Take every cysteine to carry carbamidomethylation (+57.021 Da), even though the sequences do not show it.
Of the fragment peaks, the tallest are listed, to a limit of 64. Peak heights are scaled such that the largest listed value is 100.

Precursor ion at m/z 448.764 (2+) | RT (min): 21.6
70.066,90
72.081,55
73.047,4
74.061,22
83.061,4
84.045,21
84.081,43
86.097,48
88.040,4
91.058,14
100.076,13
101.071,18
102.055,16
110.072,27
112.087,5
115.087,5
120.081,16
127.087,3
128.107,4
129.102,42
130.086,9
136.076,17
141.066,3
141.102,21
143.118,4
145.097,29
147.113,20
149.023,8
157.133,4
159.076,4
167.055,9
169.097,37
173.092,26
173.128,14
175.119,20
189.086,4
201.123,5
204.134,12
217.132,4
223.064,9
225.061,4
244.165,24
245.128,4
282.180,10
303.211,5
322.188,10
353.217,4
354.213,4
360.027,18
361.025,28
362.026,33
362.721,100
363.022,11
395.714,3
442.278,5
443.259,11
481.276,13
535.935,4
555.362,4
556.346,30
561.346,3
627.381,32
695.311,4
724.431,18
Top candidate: ATPALAQPK (99%)
Modifications: none
Calculated mass: 895.5127 Da
Bond coverage: 6 of 8
From protein: Transmembrane protein (TGGT1_219810, S7V1U8)
Protein positions: 115-123
Taxon: Toxoplasma gondii
Stretches of unproven order: A1-T2, A6-Q7
Fragment annotation:
  147.113 y1
  244.165 y2
  443.259 y4
  556.346 y5
  627.381 y6
  724.431 y7
  362.721 y7 2+
  173.092 b2
  129.102 y1-H2O
  130.086 y1-NH3
  354.213 y3-H2O
  145.097 a2
  141.102 int. PA-CO
  169.097 int. PA
  282.180 int. PAL
  353.217 int. PALA
  481.276 int. PALAQ
  70.066 immonium P
  74.061 immonium T
  84.045 immonium Q-NH3
  84.081 immonium K-NH3
  86.097 immonium L/I
  101.071 immonium Q

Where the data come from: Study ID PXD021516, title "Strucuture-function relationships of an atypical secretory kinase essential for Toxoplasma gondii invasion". The sample was prepared from Toxoplasma gondii GT1. Proteins were proteolysed with trypsin. The instrument used was Q Exactive Plus.